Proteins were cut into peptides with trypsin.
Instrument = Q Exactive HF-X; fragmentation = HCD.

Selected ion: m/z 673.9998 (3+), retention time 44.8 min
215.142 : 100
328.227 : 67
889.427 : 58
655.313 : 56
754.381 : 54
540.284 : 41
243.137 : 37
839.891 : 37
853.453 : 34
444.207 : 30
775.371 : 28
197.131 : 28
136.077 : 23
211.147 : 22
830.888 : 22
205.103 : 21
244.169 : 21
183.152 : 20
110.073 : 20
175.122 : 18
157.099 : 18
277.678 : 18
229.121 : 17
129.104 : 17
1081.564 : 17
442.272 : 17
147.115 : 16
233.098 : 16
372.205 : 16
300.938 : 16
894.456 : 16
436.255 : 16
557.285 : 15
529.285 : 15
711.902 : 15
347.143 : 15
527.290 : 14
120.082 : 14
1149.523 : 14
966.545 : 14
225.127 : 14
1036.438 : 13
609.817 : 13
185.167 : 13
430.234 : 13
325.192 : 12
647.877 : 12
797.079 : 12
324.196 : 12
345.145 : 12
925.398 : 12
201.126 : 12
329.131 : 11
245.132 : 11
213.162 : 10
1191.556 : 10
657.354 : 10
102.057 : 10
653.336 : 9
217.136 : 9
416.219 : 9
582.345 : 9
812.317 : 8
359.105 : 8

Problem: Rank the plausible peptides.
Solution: EIVEDESHDIVVDTTYR, probability 99%

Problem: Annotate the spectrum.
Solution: 215.142 is a2 | 889.427 is y15(2+) | 655.313 is y5 | 754.381 is y6 | 540.284 is y4 | 243.137 is b2 | 839.891 is y14(2+) | 853.453 is y7 | 775.371 is y13(2+) | 136.077 is Y immonium | 830.888 is y14-18(2+) | 110.073 is H immonium | 175.122 is y1 | 229.121 is internal VE | 1081.564 is y9 | 1149.523 is b10-18 | 966.545 is y8 | 225.127 is b2-18 | 1036.438 is b9-18 | 609.817 is y10(2+) | 185.167 is internal IV-28 | 324.196 is b3-18 | 201.126 is internal VE-28 | 213.162 is internal IV | 102.057 is a1 | 653.336 is y11(2+)

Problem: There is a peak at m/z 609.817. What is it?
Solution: The ion y10(2+) gives the peak at m/z 609.817; it corresponds to the last 10 residues (HDIVVDTTYR), charge 2+.

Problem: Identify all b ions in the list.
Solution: b2.

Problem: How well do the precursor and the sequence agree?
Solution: The m/z should be 673.9884 in theory, so the error is +17.0 ppm.

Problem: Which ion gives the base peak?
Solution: m/z 215.142 represents a2, namely the first 2 residues (EI), charge 1+, minus CO.